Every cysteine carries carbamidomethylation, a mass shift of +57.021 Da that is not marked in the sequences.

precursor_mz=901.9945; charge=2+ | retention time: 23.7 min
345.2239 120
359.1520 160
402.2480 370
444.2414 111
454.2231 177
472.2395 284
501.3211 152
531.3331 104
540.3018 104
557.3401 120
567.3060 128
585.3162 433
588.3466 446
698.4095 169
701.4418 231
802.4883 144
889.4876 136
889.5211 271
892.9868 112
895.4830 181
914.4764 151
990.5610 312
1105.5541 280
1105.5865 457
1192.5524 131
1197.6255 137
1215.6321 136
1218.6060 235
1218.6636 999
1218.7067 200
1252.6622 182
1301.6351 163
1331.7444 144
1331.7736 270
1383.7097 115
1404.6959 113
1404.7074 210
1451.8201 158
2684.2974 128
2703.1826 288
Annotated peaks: 345.22 [y3] | 359.15 [b4] | 402.25 [y4] | 444.24 [a5] | 454.22 [b5-H2O] | 472.24 [b5] | 501.32 [y5] | 567.31 [b6-H2O] | 585.32 [b6] | 588.35 [y6] | 698.41 [b7] | 701.44 [y7] | 802.49 [y8] | 889.52 [y9] | 892.99 [precursor-H2O^2] | 914.48 [b9] | 990.56 [y10] | 1105.59 [y11] | 1197.63 [b12-H2O] | 1215.63 [b12] | 1218.66 [y12] | 1331.74 [y13] | 1383.71 [b14-H2O]
Rank 1: ATADLIIDTSTLSVGGLR - secure, 99%
Modifications: none | Chemical formula: C77H135N21O28 | Intensity explained: 66% | Backbone bonds with an ion: 12 of 17 | Measured neutral mass: 1801.974 Da

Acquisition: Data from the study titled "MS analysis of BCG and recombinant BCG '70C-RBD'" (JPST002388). Sample conditions: organism: Mycobacterium bovis BCG; medium: Sauton medium; extract: SDS-PAGE gel band, in-gel trypsin digest. The protein sample was treated with trypsin for digestion. Instrument | TripleTOF 5600.